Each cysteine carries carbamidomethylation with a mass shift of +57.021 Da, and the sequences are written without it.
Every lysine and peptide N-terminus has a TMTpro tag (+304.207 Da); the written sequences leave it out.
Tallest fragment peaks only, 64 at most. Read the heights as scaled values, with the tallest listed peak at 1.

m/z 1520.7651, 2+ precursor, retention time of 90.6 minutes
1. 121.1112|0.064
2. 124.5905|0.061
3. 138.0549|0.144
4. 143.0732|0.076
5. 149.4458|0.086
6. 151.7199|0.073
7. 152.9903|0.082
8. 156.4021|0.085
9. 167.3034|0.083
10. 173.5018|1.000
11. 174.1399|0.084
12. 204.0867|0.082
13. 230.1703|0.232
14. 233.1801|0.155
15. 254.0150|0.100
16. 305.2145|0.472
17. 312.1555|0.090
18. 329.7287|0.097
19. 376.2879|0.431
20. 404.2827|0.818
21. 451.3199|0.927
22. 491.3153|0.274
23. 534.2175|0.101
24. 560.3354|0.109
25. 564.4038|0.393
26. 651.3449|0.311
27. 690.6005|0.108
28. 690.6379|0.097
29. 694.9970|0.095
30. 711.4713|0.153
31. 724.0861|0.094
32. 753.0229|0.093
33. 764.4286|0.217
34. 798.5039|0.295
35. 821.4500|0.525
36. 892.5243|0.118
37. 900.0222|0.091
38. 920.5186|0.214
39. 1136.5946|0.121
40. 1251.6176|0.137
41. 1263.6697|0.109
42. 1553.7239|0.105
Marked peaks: 451.3199 is y1 | 564.4038 is y2 | 711.4713 is y3 | 798.5039 is y4 | 404.2827 is b1 | 491.3153 is b2 | 651.3449 is b3 | 764.4286 is b4 | 821.4500 is b5 | 920.5186 is b6 | 1136.5946 is b8 | 1251.6176 is b9 | 376.2879 is a1 | 892.5243 is a6 | 305.2145 is intact tag
Putative IDs:
  VSCLGVTDDGM[Oxidation]AVATGSWDSFLK (0.99)
Mods: oxidation on M11; Elemental formula: C120[13C]14H212N28[15N]4O43S2; Calculated mass: 3039.5179 Da; Observed mass: 3039.516 Da; Residues the ladder does not order: T7-D8, G10-D19

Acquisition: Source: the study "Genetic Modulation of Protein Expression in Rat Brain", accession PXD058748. Sample species: Rattus norvegicus. Recorded for this sample: material: whole brain. Proteolysis was carried out with trypsin. Data were collected with HCD fragmentation on Orbitrap Fusion.